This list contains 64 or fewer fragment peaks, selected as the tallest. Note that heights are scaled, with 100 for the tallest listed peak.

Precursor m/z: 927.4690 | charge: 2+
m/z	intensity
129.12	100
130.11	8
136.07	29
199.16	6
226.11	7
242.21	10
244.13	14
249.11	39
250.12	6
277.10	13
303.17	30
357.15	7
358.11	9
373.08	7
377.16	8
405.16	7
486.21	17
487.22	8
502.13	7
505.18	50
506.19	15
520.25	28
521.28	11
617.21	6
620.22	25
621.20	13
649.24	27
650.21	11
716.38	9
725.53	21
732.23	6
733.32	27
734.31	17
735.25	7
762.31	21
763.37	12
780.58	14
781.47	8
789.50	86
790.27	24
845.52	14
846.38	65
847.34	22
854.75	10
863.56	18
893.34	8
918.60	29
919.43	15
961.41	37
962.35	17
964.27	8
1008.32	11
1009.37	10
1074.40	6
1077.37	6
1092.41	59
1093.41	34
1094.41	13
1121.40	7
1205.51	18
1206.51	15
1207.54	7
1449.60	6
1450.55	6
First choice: YLKDEIMDIIDSDRK, 99%
Modified residues: none
Monoisotopic mass: 1852.9241 Da
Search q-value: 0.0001
From protein: FACT complex subunit spt16 (dre4, Q8IRG6)
Protein positions: 198-212
Peaks accounted for: 129.12 -> y(1)-H2O; 789.50 -> y(13)++; 846.38 -> y(7); 1092.41 -> y(9); 505.18 -> y(4); 249.11 -> a(2); 961.41 -> y(8); 1093.41 -> y(9) isotope; 303.17 -> y(2); 918.60 -> precursor-H2O++; 520.25 -> b(4); 733.32 -> y(6); 649.24 -> b(5); 620.22 -> y(5); 847.34 -> y(7) isotope; 762.31 -> b(6); 725.53 -> y(12)++; 1205.51 -> y(10); 962.35 -> y(8) isotope; 1206.51 -> y(10) isotope; 506.19 -> y(4) isotope; 621.20 -> y(5) isotope; 277.10 -> b(2); 763.37 -> b(6) isotope; 1008.32 -> b(8); 650.21 -> b(5) isotope; 521.28 -> b(4) isotope; 716.38 -> y(12)-H2O++ or y(6)-NH3; 377.16 -> a(3); 893.34 -> b(7); 1121.40 -> b(9); 502.13 -> b(4)-H2O; 405.16 -> b(3); 1449.60 -> y(12); 1450.55 -> y(12) isotope; 1074.40 -> y(9)-H2O

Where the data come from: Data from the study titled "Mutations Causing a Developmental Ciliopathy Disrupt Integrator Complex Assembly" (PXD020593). The study covers Drosophila melanogaster and Homo sapiens. Recorded for this sample: strain: S2. Digestion of the proteins employed trypsin. The measurements were made on Orbitrap Fusion. Low-resolution MS/MS; allow 0.5 m/z on fragment masses.